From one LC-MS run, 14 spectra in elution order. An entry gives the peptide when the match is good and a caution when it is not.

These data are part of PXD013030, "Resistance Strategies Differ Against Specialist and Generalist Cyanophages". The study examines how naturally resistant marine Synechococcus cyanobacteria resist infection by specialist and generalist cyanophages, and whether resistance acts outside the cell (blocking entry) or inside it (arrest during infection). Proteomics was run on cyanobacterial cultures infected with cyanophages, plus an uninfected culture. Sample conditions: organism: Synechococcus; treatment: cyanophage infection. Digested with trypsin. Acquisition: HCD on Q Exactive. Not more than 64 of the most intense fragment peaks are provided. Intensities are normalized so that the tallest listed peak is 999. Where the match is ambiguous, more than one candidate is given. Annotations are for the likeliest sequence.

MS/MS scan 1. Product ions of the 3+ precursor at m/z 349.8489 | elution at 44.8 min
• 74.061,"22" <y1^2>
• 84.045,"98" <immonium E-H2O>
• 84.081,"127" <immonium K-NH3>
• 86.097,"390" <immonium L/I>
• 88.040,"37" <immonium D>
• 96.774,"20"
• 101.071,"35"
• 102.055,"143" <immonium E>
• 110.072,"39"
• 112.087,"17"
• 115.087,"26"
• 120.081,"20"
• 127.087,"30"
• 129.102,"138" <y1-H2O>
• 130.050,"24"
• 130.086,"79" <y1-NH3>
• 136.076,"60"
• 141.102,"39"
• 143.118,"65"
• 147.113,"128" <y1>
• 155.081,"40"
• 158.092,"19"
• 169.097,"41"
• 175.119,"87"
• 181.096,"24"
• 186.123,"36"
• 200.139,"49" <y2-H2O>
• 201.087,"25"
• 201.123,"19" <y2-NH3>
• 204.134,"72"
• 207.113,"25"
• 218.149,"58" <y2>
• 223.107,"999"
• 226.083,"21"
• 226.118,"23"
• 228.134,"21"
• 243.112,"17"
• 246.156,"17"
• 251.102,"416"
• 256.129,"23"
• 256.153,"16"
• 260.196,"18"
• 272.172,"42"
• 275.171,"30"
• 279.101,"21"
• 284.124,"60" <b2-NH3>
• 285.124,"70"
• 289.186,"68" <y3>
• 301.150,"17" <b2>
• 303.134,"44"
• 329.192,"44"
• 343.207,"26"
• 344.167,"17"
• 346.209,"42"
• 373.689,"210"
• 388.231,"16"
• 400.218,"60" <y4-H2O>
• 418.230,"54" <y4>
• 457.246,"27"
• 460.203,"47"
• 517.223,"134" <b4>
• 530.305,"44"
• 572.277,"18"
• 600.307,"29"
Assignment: [+57.0215]-DKTDIEAAK
Reliability: possible, 40%
Also possible: DK[+57.0215]TDIEAAK, unlikely, 20%; D[+57.0215]KTDIEAAK, unlikely, 10%
Observed mass: 1046.525 Da

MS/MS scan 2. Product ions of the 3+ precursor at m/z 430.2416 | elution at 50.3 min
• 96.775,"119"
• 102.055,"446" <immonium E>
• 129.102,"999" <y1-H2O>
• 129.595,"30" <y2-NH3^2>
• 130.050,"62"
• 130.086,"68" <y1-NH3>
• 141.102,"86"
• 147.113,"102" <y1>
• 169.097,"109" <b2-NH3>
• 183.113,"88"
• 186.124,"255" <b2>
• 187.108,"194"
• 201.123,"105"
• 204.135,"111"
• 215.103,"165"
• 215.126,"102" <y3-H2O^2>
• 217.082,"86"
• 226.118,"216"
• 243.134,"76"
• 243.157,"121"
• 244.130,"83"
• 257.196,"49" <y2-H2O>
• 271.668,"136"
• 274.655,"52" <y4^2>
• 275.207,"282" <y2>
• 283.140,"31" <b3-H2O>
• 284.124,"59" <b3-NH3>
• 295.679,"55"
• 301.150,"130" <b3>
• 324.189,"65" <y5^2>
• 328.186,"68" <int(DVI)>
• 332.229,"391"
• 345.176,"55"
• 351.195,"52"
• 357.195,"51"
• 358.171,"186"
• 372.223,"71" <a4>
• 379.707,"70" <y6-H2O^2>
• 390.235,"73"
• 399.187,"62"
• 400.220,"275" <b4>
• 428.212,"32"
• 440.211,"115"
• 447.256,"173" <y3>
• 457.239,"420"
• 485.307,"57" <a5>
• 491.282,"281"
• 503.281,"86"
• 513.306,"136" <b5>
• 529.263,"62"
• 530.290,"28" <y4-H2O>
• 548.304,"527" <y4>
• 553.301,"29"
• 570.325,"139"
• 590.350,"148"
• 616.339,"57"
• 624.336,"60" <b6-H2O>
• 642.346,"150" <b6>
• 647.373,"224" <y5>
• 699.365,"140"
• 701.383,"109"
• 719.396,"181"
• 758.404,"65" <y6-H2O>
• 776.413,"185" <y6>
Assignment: GKDVIEVTD[+57.0215]KK
Reliability: possible, 50%
Also possible: GKDVIEVTDK[+57.0215]K, unlikely, 15%
Observed mass: 1287.703 Da

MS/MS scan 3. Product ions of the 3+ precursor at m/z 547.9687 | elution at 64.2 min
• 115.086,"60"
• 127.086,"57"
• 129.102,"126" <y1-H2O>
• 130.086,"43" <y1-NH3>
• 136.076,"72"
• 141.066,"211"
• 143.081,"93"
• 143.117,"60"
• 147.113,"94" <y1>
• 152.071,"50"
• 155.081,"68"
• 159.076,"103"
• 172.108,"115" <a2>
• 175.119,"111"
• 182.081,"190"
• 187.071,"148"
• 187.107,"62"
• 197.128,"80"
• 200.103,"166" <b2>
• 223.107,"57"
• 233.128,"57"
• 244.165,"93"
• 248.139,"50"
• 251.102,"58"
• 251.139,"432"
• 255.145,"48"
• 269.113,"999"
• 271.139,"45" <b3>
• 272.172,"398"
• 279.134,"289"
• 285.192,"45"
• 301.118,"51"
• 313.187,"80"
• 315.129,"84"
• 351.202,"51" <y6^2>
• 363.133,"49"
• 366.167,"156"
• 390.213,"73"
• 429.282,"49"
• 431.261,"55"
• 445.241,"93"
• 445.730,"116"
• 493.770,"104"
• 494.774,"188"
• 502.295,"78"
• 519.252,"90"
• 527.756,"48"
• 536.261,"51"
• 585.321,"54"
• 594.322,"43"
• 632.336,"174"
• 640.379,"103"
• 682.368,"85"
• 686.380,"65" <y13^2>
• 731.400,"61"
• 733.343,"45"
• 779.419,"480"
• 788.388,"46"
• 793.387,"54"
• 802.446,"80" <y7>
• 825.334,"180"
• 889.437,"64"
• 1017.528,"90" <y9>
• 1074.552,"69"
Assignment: [+57.0215]-AAAGALITNTNSQPKK
Reliability: unlikely, 25%
Also possible: AAAGALITNTNSQPK[+57.0215]K, unlikely, 5%
Observed mass: 1640.884 Da

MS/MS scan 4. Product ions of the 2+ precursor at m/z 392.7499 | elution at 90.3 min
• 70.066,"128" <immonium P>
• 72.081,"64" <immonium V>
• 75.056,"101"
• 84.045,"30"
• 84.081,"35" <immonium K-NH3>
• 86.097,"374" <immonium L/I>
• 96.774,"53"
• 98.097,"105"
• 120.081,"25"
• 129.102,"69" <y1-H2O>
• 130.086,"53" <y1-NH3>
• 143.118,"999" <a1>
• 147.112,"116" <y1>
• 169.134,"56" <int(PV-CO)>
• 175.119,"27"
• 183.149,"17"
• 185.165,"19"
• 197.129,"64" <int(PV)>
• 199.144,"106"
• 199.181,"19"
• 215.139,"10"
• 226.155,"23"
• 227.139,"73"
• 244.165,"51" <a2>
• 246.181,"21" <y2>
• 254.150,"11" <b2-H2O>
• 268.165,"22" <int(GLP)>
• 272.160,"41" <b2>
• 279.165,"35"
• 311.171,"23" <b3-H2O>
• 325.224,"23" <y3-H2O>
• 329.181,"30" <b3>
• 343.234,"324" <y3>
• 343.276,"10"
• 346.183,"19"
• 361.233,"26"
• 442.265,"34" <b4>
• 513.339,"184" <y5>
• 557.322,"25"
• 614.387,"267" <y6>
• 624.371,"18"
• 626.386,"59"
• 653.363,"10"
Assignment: [+57.0215]-ITGLPVK
Reliability: probable, 85%
Elemental formula: C36H65N9O10
Mass error: -0.2 ppm
Observed mass: 783.485 Da
Order taken from the database: none

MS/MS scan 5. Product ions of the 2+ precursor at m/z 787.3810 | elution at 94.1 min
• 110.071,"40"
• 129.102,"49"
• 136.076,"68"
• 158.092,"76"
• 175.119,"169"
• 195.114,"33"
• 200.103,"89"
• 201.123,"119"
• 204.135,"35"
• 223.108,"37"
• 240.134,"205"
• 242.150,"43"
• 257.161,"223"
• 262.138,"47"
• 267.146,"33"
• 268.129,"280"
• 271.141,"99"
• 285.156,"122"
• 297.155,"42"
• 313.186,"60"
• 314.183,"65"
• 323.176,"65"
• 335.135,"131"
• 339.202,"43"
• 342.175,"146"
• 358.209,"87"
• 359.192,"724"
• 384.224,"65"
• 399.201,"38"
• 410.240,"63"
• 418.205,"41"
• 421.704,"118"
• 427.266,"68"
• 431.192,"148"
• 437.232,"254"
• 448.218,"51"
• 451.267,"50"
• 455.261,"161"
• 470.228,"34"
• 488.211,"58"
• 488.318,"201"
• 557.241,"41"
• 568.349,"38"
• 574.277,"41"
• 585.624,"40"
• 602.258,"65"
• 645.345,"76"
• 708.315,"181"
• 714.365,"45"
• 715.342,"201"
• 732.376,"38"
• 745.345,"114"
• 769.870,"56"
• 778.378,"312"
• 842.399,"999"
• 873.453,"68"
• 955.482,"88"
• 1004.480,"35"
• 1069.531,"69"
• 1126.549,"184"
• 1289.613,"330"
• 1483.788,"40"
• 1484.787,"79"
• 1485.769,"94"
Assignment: unknown
Observed mass: 1572.747 Da

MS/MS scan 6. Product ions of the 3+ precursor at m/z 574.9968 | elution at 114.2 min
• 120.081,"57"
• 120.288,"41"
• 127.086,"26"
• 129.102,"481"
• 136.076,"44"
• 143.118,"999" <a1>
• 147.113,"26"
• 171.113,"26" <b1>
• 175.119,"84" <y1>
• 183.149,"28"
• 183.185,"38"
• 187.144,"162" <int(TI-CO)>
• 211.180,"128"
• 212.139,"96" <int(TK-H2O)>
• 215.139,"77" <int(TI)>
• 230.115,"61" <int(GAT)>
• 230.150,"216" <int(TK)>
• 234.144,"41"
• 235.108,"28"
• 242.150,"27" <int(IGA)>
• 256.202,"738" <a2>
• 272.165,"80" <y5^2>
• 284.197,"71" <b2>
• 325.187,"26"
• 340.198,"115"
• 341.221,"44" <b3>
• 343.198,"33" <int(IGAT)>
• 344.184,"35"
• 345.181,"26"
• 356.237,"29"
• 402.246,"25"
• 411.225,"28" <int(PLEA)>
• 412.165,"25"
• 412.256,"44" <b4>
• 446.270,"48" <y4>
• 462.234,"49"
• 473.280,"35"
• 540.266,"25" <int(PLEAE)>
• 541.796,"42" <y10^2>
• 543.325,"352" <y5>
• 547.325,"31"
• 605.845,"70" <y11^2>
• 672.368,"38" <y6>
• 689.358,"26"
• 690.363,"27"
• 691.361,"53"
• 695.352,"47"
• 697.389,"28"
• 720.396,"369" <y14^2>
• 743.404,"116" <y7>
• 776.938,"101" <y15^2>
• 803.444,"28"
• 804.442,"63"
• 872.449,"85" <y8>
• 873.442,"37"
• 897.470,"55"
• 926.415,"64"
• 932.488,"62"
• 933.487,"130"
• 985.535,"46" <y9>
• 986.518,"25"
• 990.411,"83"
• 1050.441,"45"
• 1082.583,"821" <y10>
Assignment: [+57.0215]-LIGATKPLEAEPGTIR
Reliability: probable, 90%
Elemental formula: C76H131N21O24
Mass error: +0.6 ppm
Observed mass: 1721.969 Da
Order taken from the database: G13-I15

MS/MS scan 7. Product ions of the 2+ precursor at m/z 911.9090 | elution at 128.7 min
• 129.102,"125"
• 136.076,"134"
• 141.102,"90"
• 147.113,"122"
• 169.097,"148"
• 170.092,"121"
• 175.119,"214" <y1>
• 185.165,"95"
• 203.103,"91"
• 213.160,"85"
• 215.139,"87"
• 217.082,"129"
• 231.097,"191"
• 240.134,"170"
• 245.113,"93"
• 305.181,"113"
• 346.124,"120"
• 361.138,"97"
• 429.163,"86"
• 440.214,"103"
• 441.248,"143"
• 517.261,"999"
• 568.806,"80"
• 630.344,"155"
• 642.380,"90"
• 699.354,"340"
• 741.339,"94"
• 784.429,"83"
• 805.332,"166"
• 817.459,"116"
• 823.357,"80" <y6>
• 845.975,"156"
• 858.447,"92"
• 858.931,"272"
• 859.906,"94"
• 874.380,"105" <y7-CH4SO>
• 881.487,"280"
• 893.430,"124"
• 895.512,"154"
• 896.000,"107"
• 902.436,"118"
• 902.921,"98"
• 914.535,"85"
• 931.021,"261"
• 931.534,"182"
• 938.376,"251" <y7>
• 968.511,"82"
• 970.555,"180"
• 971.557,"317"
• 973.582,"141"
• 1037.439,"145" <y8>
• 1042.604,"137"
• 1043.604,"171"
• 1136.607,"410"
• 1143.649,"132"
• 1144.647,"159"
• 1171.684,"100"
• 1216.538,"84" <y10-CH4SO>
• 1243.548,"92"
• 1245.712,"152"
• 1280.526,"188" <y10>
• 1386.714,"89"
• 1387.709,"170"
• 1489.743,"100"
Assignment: VNDTLDQVDW[+15.9949]NQM[+15.9949]GR
Reliability: unlikely, 35%
Observed mass: 1821.803 Da

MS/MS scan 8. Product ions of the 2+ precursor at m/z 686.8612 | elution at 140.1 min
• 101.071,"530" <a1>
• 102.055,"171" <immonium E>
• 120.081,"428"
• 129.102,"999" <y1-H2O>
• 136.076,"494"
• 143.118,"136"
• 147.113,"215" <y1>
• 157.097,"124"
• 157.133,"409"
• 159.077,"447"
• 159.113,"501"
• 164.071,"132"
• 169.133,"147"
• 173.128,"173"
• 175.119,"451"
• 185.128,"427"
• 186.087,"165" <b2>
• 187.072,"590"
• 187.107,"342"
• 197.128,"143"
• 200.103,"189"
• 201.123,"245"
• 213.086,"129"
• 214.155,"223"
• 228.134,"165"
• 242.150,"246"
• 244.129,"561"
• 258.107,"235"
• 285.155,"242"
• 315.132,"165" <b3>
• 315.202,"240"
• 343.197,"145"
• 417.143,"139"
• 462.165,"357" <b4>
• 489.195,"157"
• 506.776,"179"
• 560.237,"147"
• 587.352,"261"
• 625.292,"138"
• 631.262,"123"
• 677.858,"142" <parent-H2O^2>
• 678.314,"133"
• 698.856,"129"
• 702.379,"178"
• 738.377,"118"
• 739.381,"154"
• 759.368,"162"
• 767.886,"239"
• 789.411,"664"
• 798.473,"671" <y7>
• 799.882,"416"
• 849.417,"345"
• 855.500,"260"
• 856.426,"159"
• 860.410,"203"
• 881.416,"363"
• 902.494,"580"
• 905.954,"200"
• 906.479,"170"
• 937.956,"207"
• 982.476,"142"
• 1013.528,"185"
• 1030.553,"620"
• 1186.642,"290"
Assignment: [+57.0215]-AGEM[+15.9949]LPQALLEK
Reliability: unlikely, 35%
Observed mass: 1371.708 Da

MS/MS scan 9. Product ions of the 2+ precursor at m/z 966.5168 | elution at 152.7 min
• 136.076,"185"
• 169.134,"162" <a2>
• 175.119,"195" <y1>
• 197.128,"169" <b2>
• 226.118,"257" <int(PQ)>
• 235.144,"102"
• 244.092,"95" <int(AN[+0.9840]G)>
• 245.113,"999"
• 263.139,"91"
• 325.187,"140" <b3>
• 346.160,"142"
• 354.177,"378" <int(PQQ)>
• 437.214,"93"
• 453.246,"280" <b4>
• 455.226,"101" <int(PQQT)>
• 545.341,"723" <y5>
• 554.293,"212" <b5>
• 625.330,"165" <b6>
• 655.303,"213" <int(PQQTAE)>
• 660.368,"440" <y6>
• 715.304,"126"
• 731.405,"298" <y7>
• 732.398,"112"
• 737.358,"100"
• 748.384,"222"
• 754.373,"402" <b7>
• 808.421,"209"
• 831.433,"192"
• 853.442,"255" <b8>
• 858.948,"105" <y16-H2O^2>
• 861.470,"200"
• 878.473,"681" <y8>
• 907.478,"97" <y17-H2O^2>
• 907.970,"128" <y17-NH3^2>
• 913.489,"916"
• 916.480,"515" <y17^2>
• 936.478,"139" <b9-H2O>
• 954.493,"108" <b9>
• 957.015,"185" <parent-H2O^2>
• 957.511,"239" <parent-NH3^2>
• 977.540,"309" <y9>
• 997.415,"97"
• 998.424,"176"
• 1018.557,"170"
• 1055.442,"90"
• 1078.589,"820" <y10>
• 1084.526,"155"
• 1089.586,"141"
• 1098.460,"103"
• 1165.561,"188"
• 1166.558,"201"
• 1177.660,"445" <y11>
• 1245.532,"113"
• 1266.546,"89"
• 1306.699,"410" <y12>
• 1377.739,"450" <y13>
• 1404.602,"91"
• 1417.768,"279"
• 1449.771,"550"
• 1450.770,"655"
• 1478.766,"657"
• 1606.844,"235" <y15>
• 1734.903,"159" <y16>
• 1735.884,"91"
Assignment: VPQQTAEVTVFAN[+0.9840]GTVIR as its M+1 isotope
Reliability: probable, 90%
Elemental formula: C85H139N23O28
Observed mass: 1931.019 Da (M+1 peak)
Order taken from the database: G14-I17

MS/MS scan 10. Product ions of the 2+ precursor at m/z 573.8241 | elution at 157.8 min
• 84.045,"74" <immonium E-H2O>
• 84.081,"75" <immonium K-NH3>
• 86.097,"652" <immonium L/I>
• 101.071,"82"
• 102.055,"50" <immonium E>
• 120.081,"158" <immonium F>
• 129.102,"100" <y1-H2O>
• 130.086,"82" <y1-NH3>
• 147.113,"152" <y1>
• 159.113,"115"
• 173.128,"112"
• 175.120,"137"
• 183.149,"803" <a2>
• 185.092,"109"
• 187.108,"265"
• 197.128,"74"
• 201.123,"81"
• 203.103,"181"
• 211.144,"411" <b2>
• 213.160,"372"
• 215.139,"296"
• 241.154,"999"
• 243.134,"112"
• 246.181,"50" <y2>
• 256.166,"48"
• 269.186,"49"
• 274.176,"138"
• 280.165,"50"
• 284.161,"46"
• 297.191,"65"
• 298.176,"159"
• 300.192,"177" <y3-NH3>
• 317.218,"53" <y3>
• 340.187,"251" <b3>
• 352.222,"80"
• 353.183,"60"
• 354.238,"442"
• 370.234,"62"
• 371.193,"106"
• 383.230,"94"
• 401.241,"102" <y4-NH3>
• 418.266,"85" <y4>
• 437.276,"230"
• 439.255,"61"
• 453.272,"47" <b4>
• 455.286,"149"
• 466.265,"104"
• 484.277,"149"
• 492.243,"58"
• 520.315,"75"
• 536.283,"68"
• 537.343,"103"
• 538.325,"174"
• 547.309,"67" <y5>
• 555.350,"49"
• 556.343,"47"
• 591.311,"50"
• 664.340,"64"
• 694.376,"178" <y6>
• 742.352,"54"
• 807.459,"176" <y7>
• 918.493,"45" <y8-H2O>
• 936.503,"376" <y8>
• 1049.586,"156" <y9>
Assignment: PLELFETAVK
Reliability: confident, 99%
Elemental formula: C54H87N11O16
Mass error: +0.4 ppm
Observed mass: 1145.634 Da
Order taken from the database: none

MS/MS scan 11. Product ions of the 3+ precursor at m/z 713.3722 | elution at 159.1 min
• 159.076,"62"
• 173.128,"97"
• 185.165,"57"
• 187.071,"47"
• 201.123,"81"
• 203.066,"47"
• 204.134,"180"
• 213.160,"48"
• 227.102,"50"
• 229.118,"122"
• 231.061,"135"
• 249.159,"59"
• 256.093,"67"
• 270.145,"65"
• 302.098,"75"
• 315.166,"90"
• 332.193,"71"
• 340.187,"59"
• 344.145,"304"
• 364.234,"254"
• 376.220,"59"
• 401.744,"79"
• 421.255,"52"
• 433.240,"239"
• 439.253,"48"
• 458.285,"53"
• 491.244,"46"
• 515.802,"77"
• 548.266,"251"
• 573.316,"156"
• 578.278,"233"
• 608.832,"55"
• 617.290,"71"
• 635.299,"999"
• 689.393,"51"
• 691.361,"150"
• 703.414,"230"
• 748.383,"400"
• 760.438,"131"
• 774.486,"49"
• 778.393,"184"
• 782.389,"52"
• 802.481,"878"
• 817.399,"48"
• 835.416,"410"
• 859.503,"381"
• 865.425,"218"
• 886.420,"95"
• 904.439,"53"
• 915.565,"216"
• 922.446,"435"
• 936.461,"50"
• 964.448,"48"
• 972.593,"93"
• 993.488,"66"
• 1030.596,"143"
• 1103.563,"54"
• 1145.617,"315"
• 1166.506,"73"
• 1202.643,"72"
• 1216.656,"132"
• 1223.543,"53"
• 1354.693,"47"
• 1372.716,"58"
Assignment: no peptide assigned
Observed mass: 2137.095 Da

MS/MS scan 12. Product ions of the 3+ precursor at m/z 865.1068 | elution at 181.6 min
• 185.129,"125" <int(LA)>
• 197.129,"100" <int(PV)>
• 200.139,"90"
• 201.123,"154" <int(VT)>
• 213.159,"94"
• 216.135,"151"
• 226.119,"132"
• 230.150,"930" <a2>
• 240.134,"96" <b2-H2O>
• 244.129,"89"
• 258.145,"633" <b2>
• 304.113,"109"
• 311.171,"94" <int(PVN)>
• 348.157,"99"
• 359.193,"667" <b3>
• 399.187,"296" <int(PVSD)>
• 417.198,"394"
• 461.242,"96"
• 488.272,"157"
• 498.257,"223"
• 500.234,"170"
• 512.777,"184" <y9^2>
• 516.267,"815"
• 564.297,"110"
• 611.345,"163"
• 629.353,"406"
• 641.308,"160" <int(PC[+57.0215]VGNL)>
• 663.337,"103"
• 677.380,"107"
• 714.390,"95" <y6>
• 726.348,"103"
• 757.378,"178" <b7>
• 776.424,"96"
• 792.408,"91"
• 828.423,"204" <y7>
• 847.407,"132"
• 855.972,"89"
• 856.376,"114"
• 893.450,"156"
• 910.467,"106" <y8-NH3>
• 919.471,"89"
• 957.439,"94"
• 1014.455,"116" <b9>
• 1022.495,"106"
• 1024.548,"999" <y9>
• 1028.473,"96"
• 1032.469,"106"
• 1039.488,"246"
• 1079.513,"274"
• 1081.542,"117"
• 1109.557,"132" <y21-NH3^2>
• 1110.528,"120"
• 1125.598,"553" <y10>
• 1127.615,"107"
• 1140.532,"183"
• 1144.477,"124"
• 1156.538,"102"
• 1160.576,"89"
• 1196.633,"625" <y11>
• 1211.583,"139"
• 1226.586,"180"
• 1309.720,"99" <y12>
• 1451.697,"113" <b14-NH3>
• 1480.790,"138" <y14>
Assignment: [+57.0215]-TVTPVSDPC[+57.0215]VGNLATPVNSGYFIK
Reliability: possible, 40%
Observed mass: 2592.299 Da

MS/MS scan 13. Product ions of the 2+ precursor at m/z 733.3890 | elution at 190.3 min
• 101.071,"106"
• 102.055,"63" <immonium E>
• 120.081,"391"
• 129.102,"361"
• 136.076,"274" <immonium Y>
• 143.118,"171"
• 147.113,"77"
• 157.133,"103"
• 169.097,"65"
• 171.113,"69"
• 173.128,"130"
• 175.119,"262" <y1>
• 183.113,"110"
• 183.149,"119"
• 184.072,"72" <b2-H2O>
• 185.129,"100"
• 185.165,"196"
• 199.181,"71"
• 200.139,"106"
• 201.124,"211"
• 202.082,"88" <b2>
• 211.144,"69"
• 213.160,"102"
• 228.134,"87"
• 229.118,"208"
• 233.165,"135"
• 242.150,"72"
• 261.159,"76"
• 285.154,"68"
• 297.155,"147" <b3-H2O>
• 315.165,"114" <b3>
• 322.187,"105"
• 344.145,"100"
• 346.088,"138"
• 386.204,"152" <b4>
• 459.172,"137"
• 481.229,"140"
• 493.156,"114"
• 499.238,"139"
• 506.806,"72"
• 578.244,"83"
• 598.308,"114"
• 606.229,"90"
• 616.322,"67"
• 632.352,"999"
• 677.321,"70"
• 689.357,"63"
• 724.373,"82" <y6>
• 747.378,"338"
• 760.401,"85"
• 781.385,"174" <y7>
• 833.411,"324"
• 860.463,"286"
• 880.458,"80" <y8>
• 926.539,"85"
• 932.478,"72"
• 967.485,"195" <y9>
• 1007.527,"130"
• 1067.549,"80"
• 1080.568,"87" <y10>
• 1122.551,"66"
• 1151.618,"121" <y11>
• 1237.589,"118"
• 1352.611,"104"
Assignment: [+57.0215]-GSIALSVGGSYELR
Reliability: likely, 70%
Observed mass: 1464.763 Da

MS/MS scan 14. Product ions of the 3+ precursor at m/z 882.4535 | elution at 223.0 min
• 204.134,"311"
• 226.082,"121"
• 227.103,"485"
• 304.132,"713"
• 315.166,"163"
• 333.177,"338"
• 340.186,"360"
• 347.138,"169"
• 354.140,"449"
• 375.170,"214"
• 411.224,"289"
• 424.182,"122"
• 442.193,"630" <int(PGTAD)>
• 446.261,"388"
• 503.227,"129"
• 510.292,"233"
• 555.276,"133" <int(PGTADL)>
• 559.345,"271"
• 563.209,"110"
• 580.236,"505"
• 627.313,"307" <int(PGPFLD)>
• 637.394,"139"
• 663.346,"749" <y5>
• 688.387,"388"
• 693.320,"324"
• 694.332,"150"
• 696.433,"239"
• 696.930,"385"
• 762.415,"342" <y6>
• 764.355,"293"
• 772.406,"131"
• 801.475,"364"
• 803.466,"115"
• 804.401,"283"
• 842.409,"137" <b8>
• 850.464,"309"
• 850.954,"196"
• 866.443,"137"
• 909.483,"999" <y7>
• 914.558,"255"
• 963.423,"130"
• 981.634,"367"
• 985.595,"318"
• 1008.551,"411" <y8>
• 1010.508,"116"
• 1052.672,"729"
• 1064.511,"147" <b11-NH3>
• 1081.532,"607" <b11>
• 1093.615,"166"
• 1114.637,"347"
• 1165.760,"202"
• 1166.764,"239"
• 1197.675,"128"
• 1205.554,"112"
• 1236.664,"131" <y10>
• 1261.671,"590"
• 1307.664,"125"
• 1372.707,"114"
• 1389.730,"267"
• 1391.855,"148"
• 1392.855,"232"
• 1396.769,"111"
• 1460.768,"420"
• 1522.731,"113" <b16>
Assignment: QSPGPFLDPAAPGTADLVFVPYVER as its M+2 isotope
Reliability: probable, 90%
Elemental formula: C123H183N29O36
Observed mass: 2644.339 Da (M+2 peak)
Order taken from the database: Q1-D8, P9-A11, P12-A15, P21-R25